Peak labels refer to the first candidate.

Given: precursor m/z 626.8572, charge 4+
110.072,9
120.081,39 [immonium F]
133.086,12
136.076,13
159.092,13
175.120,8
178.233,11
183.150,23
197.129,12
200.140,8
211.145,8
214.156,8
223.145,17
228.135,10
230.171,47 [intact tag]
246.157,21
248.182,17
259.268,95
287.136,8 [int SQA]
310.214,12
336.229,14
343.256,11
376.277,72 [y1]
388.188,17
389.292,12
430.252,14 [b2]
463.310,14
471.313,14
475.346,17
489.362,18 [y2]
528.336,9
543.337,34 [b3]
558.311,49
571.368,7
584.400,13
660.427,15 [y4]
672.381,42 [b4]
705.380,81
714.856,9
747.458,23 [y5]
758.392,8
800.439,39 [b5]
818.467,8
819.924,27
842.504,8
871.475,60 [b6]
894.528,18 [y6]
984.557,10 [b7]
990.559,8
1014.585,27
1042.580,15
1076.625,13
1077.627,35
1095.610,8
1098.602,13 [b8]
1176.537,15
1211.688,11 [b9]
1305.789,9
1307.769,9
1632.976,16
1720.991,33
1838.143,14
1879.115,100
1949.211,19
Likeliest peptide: [+229.1629]-EALEQAINISQALFSGNIK[+229.1629] - very high
Chemical formula: C106[13C]8H188N26[15N]2O34
Calculated monoisotopic mass: 2503.4052 Da
Share of listed intensity explained: 33%
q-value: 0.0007
Source protein: Tyrosine--tRNA ligase 1 (tyrS1, P22326)
Order not shown by the fragments: E1-A2, S10-L13, G16-N17

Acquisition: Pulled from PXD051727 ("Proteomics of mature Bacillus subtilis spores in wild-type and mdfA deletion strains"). Source species: Bacillus subtilis PY79. The sample: strain: PY79; material: mature spores; extract: high pH reversed-phase peptide fraction; fraction: 7. Proteins were digested with trypsin. MS used: Orbitrap Fusion.